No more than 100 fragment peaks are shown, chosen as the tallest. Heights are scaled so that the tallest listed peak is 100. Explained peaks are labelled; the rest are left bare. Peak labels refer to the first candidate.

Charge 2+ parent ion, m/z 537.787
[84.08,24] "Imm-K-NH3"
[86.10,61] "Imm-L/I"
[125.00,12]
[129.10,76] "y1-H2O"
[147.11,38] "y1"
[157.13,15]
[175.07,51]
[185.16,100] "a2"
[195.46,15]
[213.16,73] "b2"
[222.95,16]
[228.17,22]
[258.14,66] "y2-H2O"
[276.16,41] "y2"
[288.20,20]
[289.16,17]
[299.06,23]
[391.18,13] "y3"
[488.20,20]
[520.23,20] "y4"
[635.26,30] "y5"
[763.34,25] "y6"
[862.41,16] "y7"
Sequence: VLVKDEDEK 99%
Modifications: none
Calculated mass: 1073.5605 Da
Explained intensity: 73%
Cleavages seen: 7 of 8
Protein: Homoserine dehydrogenase (hom, A0A0H2ZNU7)
Protein positions: 41-49
Protein's organism: Streptococcus pneumoniae
Neutral mass: 1073.559 Da
Order taken from the database: V1-L2

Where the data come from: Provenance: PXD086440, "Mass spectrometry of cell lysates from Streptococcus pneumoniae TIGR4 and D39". The study's record names Streptococcus pneumoniae TIGR4 and Streptococcus pneumoniae D39. Experimental condition: strain: D39; genotype: wild type; material: cell lysate; extract: size-exclusion fractions 4-5, >10 kDa, SDS-PAGE band. Peptides were generated by digestion with trypsin. The spectra were recorded on Q Exactive HF.